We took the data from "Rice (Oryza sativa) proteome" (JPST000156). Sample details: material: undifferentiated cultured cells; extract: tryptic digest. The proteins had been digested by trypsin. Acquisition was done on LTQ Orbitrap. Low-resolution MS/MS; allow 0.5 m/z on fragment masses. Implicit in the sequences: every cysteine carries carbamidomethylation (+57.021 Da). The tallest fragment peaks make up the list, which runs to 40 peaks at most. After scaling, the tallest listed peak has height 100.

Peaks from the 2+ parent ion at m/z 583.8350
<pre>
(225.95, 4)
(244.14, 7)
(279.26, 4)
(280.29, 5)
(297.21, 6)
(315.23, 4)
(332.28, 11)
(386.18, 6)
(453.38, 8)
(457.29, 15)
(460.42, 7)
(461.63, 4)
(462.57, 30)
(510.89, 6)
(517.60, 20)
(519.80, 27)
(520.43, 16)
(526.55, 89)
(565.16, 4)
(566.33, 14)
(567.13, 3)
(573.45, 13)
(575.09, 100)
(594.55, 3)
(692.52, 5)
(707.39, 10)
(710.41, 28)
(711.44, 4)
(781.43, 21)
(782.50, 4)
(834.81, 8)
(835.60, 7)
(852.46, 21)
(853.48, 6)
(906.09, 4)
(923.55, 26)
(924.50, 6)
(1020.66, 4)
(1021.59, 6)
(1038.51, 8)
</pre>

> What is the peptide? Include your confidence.
DKAAAHLKGGAK
Estimated probability: 0.99

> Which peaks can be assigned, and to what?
[(575.09, "precursor-H2O++"), (526.55, "y11++"), (462.57, "y10++"), (710.41, "y7+"), (923.55, "y10+"), (852.46, "y9+"), (781.43, "y8+"), (457.29, "b5+"), (566.33, "a6+"), (573.45, "y6+"), (332.28, "y4+"), (707.39, "b7+"), (460.42, "y5+"), (244.14, "b2+"), (297.21, "b3-H2O+"), (386.18, "b4+"), (853.48, "y9+ isotope"), (924.50, "y10+ isotope"), (692.52, "y7-H2O+"), (782.50, "y8+ isotope"), (1020.66, "b11+"), (711.44, "y7+ isotope")]

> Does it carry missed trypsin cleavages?
2 skipped, after K2 and K8.

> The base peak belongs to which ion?
The peak at m/z 575.09 belongs to precursor-H2O++, i.e. the whole peptide after loss of water.

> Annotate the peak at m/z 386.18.
m/z 386.18 is due to b4+, that is, the first 4 residues (DKAA), charge 1+.

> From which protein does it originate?
Glyceraldehyde-3-phosphate dehydrogenase 2, cytosolic (GAPC2, Q7FAH2), residues 108 to 119 (other genes whose proteins hold it: 4).